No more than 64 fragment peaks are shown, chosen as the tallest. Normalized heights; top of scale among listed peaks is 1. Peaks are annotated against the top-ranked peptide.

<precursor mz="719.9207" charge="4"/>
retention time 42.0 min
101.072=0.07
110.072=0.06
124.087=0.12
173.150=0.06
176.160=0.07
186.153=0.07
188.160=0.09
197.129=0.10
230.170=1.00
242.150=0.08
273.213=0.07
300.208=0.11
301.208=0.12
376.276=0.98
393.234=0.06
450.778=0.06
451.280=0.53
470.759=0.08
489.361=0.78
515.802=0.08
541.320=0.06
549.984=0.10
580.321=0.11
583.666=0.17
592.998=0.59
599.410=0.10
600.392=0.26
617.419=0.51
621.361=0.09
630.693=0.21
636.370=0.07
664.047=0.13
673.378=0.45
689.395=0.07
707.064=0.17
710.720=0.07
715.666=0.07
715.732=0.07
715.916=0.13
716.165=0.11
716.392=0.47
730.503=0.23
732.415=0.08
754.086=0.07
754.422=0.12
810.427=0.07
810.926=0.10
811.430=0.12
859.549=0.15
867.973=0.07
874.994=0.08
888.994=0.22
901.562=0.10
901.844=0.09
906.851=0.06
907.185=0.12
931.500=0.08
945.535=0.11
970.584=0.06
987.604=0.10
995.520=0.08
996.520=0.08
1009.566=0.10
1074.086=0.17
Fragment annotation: imm(Q) (101.072); whole tag (230.170); int IQ (242.150); a1+ (273.213); b1+ (301.208); y1+ (376.276); b4++ (451.280); y2+ (489.361); b5++ (515.802); b8+++ (549.984); b6++ (580.321); b9+++ (592.998); y3-H2O+ (599.410); y3-NH3+ (600.392); y3+ (617.419); b10+++ (630.693); b11+++ (673.378); p-NH3++++ (715.666); p-NH3++++ M+1 (715.916); p-NH3++++ M+2 (716.165); b12+++ (716.392); y4+ (730.503); b13+++ (754.086); b13+++ M+1 (754.422); y5+ (859.549); b9++ (888.994); b10++ (945.535); y6-NH3+ (970.584); y6+ (987.604); b11++ (1009.566); b12++ (1074.086)
Suggested sequence: [+229.1629]-AQK[+229.1629]DEEK[+229.1629]MEIQEIQLK[+229.1629]
Confidence: 0.99
Not ruled out: none
PTMs: a TMT 6/10/11-plex tag on the N-terminus, a TMT 6/10/11-plex tag on K3, a TMT 6/10/11-plex tag on K7 and a TMT 6/10/11-plex tag on K16
Formula: C115[13C]16H222N26[15N]4O38S
Mass error: +1.3 ppm
Cleavages seen: 12 of 15
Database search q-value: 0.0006
Taxon: Mus musculus

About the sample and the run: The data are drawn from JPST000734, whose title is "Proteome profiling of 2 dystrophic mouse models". This sample is of Mus musculus origin. Experimental condition: strain: C57BL/6 background; material: tibialis anterior muscle; health: mixed: healthy and Duchenne muscular dystrophy models; time: 16 weeks of age; multiplexed genotypes: wild type, mdx, mdx52 (3 mice each); fraction: IEF fraction 72. enzyme=trypsin. For these measurements the instrument was Q Exactive and fragmentation was done by HCD.